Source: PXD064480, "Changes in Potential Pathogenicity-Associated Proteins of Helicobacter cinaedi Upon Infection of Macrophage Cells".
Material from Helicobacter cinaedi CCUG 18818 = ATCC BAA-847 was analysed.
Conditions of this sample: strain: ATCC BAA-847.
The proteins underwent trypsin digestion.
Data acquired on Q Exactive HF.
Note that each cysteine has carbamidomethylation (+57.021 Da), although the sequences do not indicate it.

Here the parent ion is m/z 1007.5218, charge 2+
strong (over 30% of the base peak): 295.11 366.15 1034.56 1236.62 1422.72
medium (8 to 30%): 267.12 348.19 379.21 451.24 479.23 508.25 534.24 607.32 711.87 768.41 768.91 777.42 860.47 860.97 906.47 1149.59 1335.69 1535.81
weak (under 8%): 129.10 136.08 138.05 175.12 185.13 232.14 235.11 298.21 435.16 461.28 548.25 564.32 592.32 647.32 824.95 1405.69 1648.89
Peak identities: y1+ +R at 175.12 | y2+ +G at 232.14 | y3+ +F at 379.21 | y4+ +E at 508.25 | y5+ +V at 607.32 | y7+ +GI at 777.42 | y8+ +E at 906.47 | y9+ +K at 1034.56 | y10+ +D at 1149.59 | y11+ +S at 1236.62 | y12+ +V at 1335.69 | y13+ +S at 1422.72 | y13++ at 711.87 | y14+ +L at 1535.81 | y14++ at 768.41 | y15+ +L at 1648.89 | y15++ at 824.95 | y16++ +A at 860.47 | b2+ +MY at 295.11 | b3+ +A at 366.15 | b4+ +L at 479.23 | b5+ +L at 592.32 | y13-NH3+ at 1405.69 | a2+ at 267.12 | a4+ at 451.24 | a5+ at 564.32 | int. AL at 185.13 | int. YA at 235.11 | int. ALL at 298.21 | int. YAL at 348.19 | int. YALL at 461.28 | Y immonium at 136.08 | y14++ isotope at 768.91 | y16++ isotope at 860.97
Potential peptides:
1. MYALLSVSDKEGIVEFGR 99%
Modifications: none
Calculated monoisotopic mass: 2013.0241 Da
Intensity explained: 94%
Backbone bonds with an ion: 15 of 17
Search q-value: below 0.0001
From protein: Bifunctional purine biosynthesis protein PurH (purH, A0AAI8QHP0)
Position in protein: 1-18
Taxon: Helicobacter cinaedi
Observed mass: 2013.029 Da